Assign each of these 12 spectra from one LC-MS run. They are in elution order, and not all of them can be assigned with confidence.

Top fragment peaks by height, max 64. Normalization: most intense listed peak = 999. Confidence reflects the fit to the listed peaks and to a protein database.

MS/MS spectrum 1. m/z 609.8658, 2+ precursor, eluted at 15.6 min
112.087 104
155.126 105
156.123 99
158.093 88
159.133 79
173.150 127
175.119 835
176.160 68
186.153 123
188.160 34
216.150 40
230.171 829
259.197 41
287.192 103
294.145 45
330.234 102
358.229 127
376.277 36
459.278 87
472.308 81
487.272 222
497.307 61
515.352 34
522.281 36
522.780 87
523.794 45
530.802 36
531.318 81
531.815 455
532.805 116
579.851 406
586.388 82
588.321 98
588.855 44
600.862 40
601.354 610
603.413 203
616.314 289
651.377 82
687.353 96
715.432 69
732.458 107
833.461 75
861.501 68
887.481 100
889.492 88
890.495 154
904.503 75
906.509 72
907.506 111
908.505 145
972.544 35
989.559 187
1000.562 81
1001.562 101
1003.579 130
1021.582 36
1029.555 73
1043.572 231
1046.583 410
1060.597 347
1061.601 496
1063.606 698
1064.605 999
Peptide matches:
#1 [TMT6plex]-GAEEAK[TMT6plex]R, 0.99
Protein: Phosphoglycerate mutase 2 (Pgam2, O70250)
Annotation: 175.12 = y1, 230.17 = intact tag, 601.35 = p-NH3++, 616.31 = b4, 487.27 = b3, 603.41 = y3, 358.23 = b2, 732.46 = y4, 112.09 = R-NH3 immonium, 287.19 = b1, 330.23 = a2, 588.32 = a4, 687.35 = b5, 158.09 = y1-NH3, 459.28 = a3, 586.39 = y3-NH3, 715.43 = y4-NH3, 861.50 = y5, 259.20 = a1, 600.86 = p-H2O++, 515.35 = y2-NH3

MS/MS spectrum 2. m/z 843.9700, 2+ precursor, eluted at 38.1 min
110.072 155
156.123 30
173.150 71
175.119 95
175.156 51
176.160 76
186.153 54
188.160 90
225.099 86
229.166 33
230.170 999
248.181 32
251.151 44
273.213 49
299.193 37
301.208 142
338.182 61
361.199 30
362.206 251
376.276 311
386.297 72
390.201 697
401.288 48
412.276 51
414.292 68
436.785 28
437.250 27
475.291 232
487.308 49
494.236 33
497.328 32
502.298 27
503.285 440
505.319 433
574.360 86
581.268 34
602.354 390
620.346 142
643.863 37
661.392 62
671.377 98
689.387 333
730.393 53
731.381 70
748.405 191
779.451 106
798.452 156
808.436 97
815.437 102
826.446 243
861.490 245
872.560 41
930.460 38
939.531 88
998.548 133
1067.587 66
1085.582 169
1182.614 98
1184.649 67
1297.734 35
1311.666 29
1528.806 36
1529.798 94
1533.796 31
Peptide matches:
#1 [TMT6plex]-C[Carbamidomethyl]LEEPARPEK[TMT6plex], 0.85
Protein: Melanoregulin (Mreg, Q6NVG5)
Annotation: 230.17 = intact tag, 390.20 = b1, 503.29 = b2, 505.32 = y2, 376.28 = y1, 362.21 = a1, 475.29 = a2, 1182.61 = b8, 1184.65 = y8, 487.31 = y2-H2O, 1297.73 = y9, 1311.67 = b9
Likely interfering peptide: [TMT6plex]-GK[TMT6plex]LDGNQDLIR, 2+, precursor 844.00. Ions: 175.12 = y1, 401.29 = y3, 815.44 = y7, 872.56 = b4, 930.46 = y8

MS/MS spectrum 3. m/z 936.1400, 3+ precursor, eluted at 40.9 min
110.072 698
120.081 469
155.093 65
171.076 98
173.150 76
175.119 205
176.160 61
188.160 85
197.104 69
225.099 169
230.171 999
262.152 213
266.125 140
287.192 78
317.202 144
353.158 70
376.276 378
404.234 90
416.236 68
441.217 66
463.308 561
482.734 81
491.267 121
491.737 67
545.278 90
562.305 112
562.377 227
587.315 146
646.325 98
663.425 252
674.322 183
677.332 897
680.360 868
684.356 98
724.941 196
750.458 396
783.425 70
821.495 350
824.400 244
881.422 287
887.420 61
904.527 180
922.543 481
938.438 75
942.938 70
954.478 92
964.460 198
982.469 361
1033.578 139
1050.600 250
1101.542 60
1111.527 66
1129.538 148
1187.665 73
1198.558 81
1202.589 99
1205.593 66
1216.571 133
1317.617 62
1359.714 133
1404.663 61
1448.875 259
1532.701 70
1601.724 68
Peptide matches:
#1 [TMT6plex]-SSSADFGTFSTSQSHQTASTVSK[TMT6plex], 0.99
Protein: Arf-GAP domain and FG repeat-containing protein 1 (Agfg1, Q8K2K6)
Annotation: 230.17 = intact tag, 677.33 = b5, 110.07 = H immonium, 463.31 = y2, 922.54 = y7, 120.08 = F immonium, 750.46 = y5, 376.28 = y1, 982.47 = b8, 821.50 = y6, 881.42 = b7, 663.43 = y4, 1050.60 = y8, 824.40 = b6, 562.38 = y3, 964.46 = b8-H2O, 904.53 = y7-H2O, 225.10 = internal-SH, 1129.54 = b9, 317.20 = b1, 266.13 = internal-HQ, 1033.58 = y8-NH3, 1216.57 = b10, 491.27 = b3, 562.31 = b4, 954.48 = a8, 404.23 = b2, 1198.56 = b10-H2O, 1187.67 = y9, 353.16 = internal-QSH, 1532.70 = b13, 942.94 = b16++, 197.10 = internal-SH-CO, 1601.72 = b14-H2O, 1111.53 = b9-H2O, 1317.62 = b11, 1404.66 = b12, 1101.54 = a9

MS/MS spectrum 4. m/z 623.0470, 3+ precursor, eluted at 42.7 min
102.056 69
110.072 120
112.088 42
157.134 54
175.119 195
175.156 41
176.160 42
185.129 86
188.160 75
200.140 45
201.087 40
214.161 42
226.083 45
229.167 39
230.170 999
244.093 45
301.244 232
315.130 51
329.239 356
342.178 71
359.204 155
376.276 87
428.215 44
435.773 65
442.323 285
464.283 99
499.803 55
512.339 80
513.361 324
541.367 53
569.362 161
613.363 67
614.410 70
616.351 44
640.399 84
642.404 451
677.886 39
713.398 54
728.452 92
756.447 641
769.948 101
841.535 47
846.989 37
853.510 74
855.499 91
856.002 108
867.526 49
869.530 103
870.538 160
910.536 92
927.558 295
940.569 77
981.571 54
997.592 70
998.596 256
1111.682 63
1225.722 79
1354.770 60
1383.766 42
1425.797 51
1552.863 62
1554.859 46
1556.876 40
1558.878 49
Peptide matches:
#1 [TMT6plex]-VLAENLAGPGK[TMT6plex]PSR, 0.99
Protein: Titin (Ttn, A2ASS6)
Annotation: 230.17 = intact tag, 756.45 = b5, 642.40 = b4, 329.24 = b1, 513.36 = b3, 927.56 = y7, 442.32 = b2, 998.60 = y8, 301.24 = a1, 175.12 = y1, 569.36 = internal-GPGK[TMT6plex], 870.54 = y6, 359.20 = y3, 869.53 = b6, 769.95 = y13++, 464.28 = y7++, 910.54 = y7-NH3, 728.45 = a5, 185.13 = internal-LA, 512.34 = internal-PGK[TMT6plex], 1225.72 = y10, 940.57 = b7, 853.51 = y6-NH3, 342.18 = y3-NH3, 614.41 = a4, 997.59 = b8, 102.06 = E immonium, 613.36 = y10++, 435.77 = y6++, 1111.68 = y9, 1354.77 = y11, 499.80 = y8++, 157.13 = internal-LA-CO, 981.57 = y8-NH3, 1425.80 = y12, 315.13 = internal-AEN, 841.54 = a6, 244.09 = internal-EN, 226.08 = internal-EN-H2O, 428.22 = internal-LAEN, 112.09 = R-NH3 immonium, 201.09 = internal-AE, 677.89 = y11++

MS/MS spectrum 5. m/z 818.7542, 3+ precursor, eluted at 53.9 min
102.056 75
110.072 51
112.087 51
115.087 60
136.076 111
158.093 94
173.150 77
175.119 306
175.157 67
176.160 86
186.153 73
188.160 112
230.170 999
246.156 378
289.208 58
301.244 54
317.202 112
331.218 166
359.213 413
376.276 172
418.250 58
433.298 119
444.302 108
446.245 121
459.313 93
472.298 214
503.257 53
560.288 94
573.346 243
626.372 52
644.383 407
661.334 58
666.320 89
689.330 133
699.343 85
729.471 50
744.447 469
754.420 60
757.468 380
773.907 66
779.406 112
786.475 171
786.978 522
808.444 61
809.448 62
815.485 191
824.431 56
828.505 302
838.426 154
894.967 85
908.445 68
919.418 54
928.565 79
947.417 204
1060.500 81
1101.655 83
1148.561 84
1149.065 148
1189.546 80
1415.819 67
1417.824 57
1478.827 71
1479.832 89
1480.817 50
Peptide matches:
#1 [TMT6plex]-SENEEELEK[TMT6plex]ELYQEAR, 0.99
Protein: Metaxin-1 (Mtx1, P47802)
Annotation: 230.17 = intact tag, 246.16 = y2, 175.12 = y1, 947.42 = b6, 838.43 = b10++, 689.33 = b4, 446.25 = b2, 779.41 = y6, 317.20 = b1, 136.08 = Y immonium, 158.09 = y1-NH3, 560.29 = b3, 666.32 = y5, 894.97 = b11++, 1060.50 = b7, 1189.55 = b8, 102.06 = E immonium, 908.45 = y7, 773.91 = b9++, 754.42 = y10++, 418.25 = a2, 661.33 = a4, 289.21 = a1, 919.42 = a6, 503.26 = y4, 112.09 = R-NH3 immonium
Likely interfering peptide: [TMT6plex]-EITALAPSTM[Oxidation]K[TMT6plex], 2+, precursor 818.47. Ions: 376.28 = y1, 472.30 = b2, 573.35 = b3, 644.38 = b4, 757.47 = b5, 808.44 = y5, 828.51 = b6

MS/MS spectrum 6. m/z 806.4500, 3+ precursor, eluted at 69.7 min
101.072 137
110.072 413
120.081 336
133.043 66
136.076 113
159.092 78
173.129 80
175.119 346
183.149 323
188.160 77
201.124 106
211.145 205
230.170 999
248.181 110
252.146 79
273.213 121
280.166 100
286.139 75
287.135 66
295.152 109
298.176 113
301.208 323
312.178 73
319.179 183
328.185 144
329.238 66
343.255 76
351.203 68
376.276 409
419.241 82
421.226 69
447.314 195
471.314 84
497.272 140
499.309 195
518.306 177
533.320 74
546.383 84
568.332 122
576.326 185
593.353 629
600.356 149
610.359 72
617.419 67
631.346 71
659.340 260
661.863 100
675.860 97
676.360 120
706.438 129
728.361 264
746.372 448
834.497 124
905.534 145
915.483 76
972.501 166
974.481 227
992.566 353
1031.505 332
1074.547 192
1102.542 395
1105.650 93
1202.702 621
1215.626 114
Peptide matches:
#1 [TMT6plex]-APTC[Carbamidomethyl]SLDGALPLSAQIPALHR, 0.99
Protein: FH1/FH2 domain-containing protein 1 (Fhod1, Q6P9Q4)
Annotation: 230.17 = intact tag, 593.35 = y5, 1202.70 = y11, 746.37 = b5, 110.07 = H immonium, 1102.54 = b9, 992.57 = y9, 175.12 = y1, 1031.51 = b8, 301.21 = b1, 183.15 = internal-LP-CO, 728.36 = b5-H2O, 659.34 = b4, 974.48 = b7, 211.15 = internal-LP, 499.31 = b3, 1074.55 = a9, 576.33 = y5-NH3, 905.53 = y8, 497.27 = internal-PLSAQ, 101.07 = Q immonium, 706.44 = y6, 834.50 = y7, 273.21 = a1, 1215.63 = b10, 298.18 = internal-PLS, 295.15 = y2-NH3, 201.12 = internal-SL, 280.17 = internal-PLS-H2O, 1105.65 = y10, 471.31 = a3, 419.24 = internal-PALH, 173.13 = internal-SL-CO, 286.14 = internal-LDG, 312.18 = y2, 610.36 = internal-PLSAQI, 631.35 = a4, 287.14 = internal-SAQ, 133.04 = C(cam) immonium

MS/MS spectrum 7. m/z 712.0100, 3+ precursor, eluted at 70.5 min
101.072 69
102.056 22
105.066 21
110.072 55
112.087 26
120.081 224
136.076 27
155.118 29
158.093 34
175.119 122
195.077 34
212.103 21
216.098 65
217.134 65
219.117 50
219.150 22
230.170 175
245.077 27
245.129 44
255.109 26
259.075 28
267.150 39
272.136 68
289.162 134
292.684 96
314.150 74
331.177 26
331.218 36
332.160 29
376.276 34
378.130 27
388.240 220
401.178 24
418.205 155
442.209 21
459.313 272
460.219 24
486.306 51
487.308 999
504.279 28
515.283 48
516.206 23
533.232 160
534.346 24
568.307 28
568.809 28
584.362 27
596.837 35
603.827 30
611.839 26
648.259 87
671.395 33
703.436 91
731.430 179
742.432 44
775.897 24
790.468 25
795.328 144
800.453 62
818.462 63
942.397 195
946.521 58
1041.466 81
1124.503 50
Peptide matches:
#1 [TMT6plex]-TGVPFSQM[Oxidation]VFFDDENR, 0.99
Protein: Magnesium-dependent phosphatase 1 (Mdp1, Q9D967)
Annotation: 487.31 = b3, 459.31 = a3, 120.08 = F immonium, 388.24 = b2, 942.40 = y7, 731.43 = b5, 230.17 = intact tag, 533.23 = y4, 418.21 = y3, 795.33 = y6, 289.16 = y2, 175.12 = y1, 703.44 = a5, 648.26 = y5, 1041.47 = y8, 314.15 = internal-PFS-H2O, 101.07 = Q immonium, 272.14 = y2-NH3, 216.10 = internal-SQ, 217.13 = internal-PF-CO, 818.46 = b6, 800.45 = b6-H2O, 946.52 = b7, 1124.50 = y9-CH4SO, 245.13 = internal-PF, 331.22 = b1, 158.09 = y1-NH3, 332.16 = internal-PFS, 245.08 = internal-DE, 584.36 = b4, 378.13 = internal-FDD, 112.09 = R-NH3 immonium, 790.47 = a6, 460.22 = internal-PFSQ, 401.18 = y3-NH3, 516.21 = y4-NH3, 102.06 = E immonium

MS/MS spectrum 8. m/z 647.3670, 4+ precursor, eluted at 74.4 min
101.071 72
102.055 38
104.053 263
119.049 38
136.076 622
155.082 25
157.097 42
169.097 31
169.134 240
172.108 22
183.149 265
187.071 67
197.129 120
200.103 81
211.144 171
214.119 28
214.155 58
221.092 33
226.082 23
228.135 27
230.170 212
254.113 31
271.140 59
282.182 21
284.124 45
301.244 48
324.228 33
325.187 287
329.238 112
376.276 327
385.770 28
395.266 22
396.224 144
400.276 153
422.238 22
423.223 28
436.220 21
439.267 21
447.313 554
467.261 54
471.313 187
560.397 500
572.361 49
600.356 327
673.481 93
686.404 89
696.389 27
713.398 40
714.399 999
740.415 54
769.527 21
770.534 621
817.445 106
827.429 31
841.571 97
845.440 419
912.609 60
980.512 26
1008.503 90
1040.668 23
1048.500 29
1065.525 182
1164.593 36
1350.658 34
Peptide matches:
#1 [TMT6plex]-VAAENMYGVGEPVQAAPIIAK[TMT6plex], 0.99
Protein: Titin (Ttn, A2ASS6)
Annotation: 714.40 = b5, 136.08 = Y immonium, 770.53 = y5, 447.31 = y2, 560.40 = y3, 845.44 = b6, 600.36 = b4, 376.28 = y1, 325.19 = internal-PVQ, 183.15 = internal-PI-CO, 104.05 = M immonium, 169.13 = internal-PV-CO, 230.17 = intact tag, 471.31 = b3, 1065.53 = b8, 211.14 = internal-PI, 400.28 = b2, 396.22 = internal-PVQA, 197.13 = internal-PV, 329.24 = b1, 817.45 = a6, 841.57 = y6, 673.48 = y4, 1008.50 = b7, 686.40 = a5, 200.10 = internal-QA, 101.07 = Q immonium, 187.07 = internal-GE, 912.61 = y7, 271.14 = internal-QAA, 467.26 = internal-PVQAA, 572.36 = a4, 301.24 = a1, 284.12 = internal-GEP, 157.10 = internal-GV, 102.06 = E immonium, 1164.59 = b9, 1350.66 = b11, 221.09 = internal-YG, 324.23 = internal-PII, 827.43 = b6-H2O, 169.10 = internal-AP, 1048.50 = b8-NH3, 214.12 = internal-GVG, 385.77 = y5++, 696.39 = b5-H2O, 228.14 = internal-VQ, 980.51 = a7, 1040.67 = y8, 172.11 = internal-QA-CO, 395.27 = internal-APII, 282.18 = internal-API

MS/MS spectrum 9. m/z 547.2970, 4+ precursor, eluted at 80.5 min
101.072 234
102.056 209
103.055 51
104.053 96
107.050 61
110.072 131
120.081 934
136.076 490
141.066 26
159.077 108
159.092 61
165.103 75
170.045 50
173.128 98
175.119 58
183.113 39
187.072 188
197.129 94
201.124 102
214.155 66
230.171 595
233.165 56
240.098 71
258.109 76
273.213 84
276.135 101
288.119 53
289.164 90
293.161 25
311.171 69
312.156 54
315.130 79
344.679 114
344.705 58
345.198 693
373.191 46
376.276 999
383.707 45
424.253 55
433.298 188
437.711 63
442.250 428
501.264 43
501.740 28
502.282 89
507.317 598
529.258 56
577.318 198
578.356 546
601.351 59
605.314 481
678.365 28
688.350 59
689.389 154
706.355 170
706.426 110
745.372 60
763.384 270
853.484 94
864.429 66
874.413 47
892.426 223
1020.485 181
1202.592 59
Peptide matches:
#1 [TMT6plex]-DPYTGEQISLFQAMK[TMT6plex], 0.99
Protein: Plectin (Plec, Q9QXS1)
Annotation: 376.28 = y1, 120.08 = F immonium, 345.20 = b1, 507.32 = y2, 230.17 = intact tag, 578.36 = y3, 136.08 = Y immonium, 605.31 = b3, 442.25 = b2, 763.38 = b5, 101.07 = Q immonium, 892.43 = b6, 102.06 = E immonium, 577.32 = a3, 187.07 = internal-GE, 1020.49 = b7, 689.39 = y4-NH3, 159.08 = internal-TG, 201.12 = internal-IS, 276.14 = internal-FQ, 173.13 = internal-IS-CO, 104.05 = M immonium, 853.48 = y5, 315.13 = internal-GEQ, 258.11 = internal-EQ, 240.10 = internal-EQ-H2O, 864.43 = a6, 745.37 = b5-H2O, 1202.59 = b9-H2O, 688.35 = b4-H2O, 288.12 = internal-TGE, 874.41 = b6-H2O, 183.11 = internal-IS-H2O, 141.07 = internal-TG-H2O

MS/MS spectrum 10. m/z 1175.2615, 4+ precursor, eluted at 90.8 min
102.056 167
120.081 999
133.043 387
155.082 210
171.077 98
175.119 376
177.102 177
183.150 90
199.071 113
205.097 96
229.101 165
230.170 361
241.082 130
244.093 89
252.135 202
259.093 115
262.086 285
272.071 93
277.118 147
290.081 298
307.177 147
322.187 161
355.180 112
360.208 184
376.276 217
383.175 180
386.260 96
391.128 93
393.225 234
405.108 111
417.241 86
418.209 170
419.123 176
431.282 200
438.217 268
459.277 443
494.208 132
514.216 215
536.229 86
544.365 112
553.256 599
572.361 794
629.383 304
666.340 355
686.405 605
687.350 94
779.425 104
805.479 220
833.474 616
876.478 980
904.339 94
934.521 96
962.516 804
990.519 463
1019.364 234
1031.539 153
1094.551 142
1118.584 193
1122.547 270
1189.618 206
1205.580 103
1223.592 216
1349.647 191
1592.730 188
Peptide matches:
#1 [TMT6plex]-NVIGGFEC[Carbamidomethyl]TC[Carbamidomethyl]EEGFEPGPM[Oxidation]MTC[Carbamidomethyl]EDINEC[Carbamidomethyl]AQNPLLC[Carbamidomethyl]AFR, 0.45
#2 [TMT6plex]-NVIGGFEC[Carbamidomethyl]TC[Carbamidomethyl]EEGFEPGPMM[Oxidation]TC[Carbamidomethyl]EDINEC[Carbamidomethyl]AQNPLLC[Carbamidomethyl]AFR, 0.45
Protein: Fibrillin-1 (Fbn1, Q61554)
Annotation (first sequence): 120.08 = F immonium, 876.48 = y7, 553.26 = y4, 990.52 = y8, 133.04 = C(cam) immonium, 175.12 = y1, 230.17 = intact tag, 666.34 = y5, 393.23 = y3, 1189.62 = y10, 252.14 = internal-PGP, 1118.58 = y9, 1349.65 = y11, 1592.73 = y13, 419.12 = internal-C[Carbamidomethyl]EE, 102.06 = E immonium, 322.19 = y2, 405.11 = internal-C[Carbamidomethyl]ED, 779.43 = y6, 391.13 = internal-EC[Carbamidomethyl]T, 536.23 = y4-NH3

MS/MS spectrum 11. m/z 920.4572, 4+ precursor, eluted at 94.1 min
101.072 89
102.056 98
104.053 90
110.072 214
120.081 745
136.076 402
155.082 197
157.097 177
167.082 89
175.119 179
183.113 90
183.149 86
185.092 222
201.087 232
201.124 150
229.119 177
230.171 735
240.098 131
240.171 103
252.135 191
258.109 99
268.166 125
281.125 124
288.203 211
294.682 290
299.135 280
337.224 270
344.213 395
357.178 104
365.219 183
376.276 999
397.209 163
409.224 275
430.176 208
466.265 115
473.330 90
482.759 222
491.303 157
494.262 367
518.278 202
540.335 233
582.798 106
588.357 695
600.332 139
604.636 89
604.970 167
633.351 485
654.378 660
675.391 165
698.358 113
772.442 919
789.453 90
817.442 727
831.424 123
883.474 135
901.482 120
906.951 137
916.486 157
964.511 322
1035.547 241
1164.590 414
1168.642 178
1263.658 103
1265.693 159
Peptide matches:
#1 [TMT6plex]-NPVNYFAEVEQMAFDPSNMPPGIEPSPDK[TMT6plex], 0.99
Protein: Catalase (Cat, P24270)
Annotation: 376.28 = y1, 772.44 = y5, 120.08 = F immonium, 230.17 = intact tag, 817.44 = b5, 588.36 = y3, 654.38 = b4, 633.35 = y10++, 1164.59 = b8, 136.08 = Y immonium, 344.21 = b1, 494.26 = internal-PPGIE, 964.51 = b6, 294.68 = y3++, 299.14 = internal-PSN, 1035.55 = b7, 540.34 = b3, 201.09 = internal-AE, 185.09 = internal-PS, 430.18 = internal-PSNM, 155.08 = internal-PG, 252.14 = internal-PPG, 365.22 = internal-PPGI, 1168.64 = y9, 157.10 = internal-PS-CO, 229.12 = internal-EV, 675.39 = y4, 397.21 = internal-PGIE, 1265.69 = y10, 491.30 = y2, 201.12 = internal-EV-CO, 883.47 = y6-H2O, 240.10 = internal-EQ-H2O, 268.17 = internal-PGI, 281.13 = internal-PSN-H2O, 901.48 = y6, 357.18 = internal-VEQ, 1263.66 = b9, 258.11 = internal-EQ, 102.06 = E immonium, 104.05 = M immonium, 167.08 = internal-PS-H2O, 101.07 = Q immonium

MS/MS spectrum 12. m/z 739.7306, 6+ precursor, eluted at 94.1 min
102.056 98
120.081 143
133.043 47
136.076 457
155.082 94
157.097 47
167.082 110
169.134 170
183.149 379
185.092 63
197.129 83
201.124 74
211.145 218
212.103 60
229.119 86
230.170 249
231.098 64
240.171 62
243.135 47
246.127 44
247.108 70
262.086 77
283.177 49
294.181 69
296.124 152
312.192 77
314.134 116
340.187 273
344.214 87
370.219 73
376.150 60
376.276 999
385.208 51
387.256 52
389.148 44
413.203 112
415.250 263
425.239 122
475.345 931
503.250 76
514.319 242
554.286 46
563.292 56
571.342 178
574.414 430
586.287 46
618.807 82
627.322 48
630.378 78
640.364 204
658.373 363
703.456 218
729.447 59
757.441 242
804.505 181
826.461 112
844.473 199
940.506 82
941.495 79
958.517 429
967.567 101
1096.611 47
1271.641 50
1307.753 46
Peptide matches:
#1 [TMT6plex]-NAVGSVSNPSEVVGPITC[Carbamidomethyl]IDSYGGPVIDLPLEYTEVVK[TMT6plex], 0.90
Protein: Titin (Ttn, A2ASS6)
Annotation: 376.28 = y1, 475.35 = y2, 136.08 = Y immonium, 574.41 = y3, 958.52 = b8, 183.15 = internal-PI-CO, 658.37 = b5, 340.19 = internal-PLE, 415.25 = b2, 230.17 = intact tag, 514.32 = b3, 757.44 = b6, 703.46 = y4, 211.15 = internal-PI, 640.36 = b5-H2O, 844.47 = b7, 804.51 = y5, 571.34 = b4, 169.13 = internal-PV-CO, 296.12 = internal-PSE-H2O, 425.24 = internal-PVID, 314.13 = internal-PSE, 826.46 = b7-H2O, 413.20 = internal-PSEV, 167.08 = internal-PS-H2O, 967.57 = y6, 102.06 = E immonium, 155.08 = internal-GP, 344.21 = b1, 229.12 = internal-EV, 197.13 = internal-PV, 940.51 = b8-H2O, 941.50 = b8-NH3, 630.38 = a5, 312.19 = internal-PIT, 262.09 = internal-TC[Carbamidomethyl], 503.25 = internal-PLEY, 201.12 = internal-EV-CO, 294.18 = internal-PIT-H2O, 231.10 = internal-TE, 185.09 = internal-PS, 212.10 = internal-NP, 729.45 = a6, 387.26 = a2, 385.21 = internal-EVVG, 1271.64 = b11, 133.04 = C(cam) immonium, 243.14 = internal-LE, 1096.61 = y7, 157.10 = internal-VG, 389.15 = internal-C[Carbamidomethyl]ID

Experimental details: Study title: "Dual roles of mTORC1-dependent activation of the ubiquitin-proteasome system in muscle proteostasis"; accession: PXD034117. The origin of the sample is Mus musculus. Sample details: material: skeletal muscle. Proteins were subjected to digestion with trypsin. Acquired on Q Exactive HF.